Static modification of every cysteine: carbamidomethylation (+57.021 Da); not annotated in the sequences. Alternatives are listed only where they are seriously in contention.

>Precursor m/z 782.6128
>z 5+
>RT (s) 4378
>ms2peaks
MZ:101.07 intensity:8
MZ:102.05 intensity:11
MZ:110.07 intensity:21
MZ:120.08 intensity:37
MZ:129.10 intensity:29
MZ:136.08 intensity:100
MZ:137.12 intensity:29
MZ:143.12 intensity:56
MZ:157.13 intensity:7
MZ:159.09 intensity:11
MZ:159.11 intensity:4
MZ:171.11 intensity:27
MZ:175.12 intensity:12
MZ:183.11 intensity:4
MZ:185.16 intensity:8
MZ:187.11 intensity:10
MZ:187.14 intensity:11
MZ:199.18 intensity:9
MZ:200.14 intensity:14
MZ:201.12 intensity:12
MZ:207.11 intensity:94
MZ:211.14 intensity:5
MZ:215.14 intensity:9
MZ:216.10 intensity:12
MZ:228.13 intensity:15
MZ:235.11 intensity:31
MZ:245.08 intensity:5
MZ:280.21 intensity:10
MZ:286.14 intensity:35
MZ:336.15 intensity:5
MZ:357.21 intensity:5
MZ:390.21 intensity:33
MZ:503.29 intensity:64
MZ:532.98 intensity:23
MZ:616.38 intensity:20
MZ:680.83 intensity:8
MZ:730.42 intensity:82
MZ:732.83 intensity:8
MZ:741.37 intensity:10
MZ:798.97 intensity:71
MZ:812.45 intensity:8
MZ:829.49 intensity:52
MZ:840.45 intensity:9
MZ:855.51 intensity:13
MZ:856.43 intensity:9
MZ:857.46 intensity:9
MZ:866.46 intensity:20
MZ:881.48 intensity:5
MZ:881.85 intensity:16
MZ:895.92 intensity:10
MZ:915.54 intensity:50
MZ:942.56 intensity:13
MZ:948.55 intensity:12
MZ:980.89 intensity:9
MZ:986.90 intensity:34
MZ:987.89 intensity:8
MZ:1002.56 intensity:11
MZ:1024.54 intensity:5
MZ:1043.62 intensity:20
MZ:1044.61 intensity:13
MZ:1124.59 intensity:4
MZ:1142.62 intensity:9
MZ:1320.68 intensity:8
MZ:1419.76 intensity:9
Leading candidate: AYTNFDAERDALNIETAIKTKGVDEVTIVNILTNR picked at isotope +1
Probability: 85%
Molecular formula: C170H279N47O58 | Theoretical neutral mass: 3907.0327 Da | Explained intensity: 50% | Species: Homo sapiens | Neutral mass: 3908.028 Da (M+1 peak) | Order not fixed by the main ion series: A1-Y2, N4-V26, T33-N34
Peaks accounted for: 175.12 = y1 | 390.21 = y3 | 503.29 = y4 | 616.38 = y5 | 730.42 = y6 | 829.49 = y7 | 942.56 = y8 | 1043.62 = y9 | 235.11 = b2 | 336.15 = b3 | 207.11 = a2 | 183.11 = internal VT-H2O | 187.14 = internal TI-CO | 200.14 = internal LN-CO | 201.12 = internal VT | 215.14 = internal TI | 216.10 = internal TN | 228.13 = internal LN | 245.08 = internal DE | 102.05 = Imm-E | 120.08 = Imm-F | 136.08 = Imm-Y

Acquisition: The sample is from Homo sapiens. Sample details: material: cell lysate; method: SILAC, Q Exactive; silac pair: MCF-10A vs MCF-7. Proteins were cut into peptides with trypsin. Fragmentation used: HCD.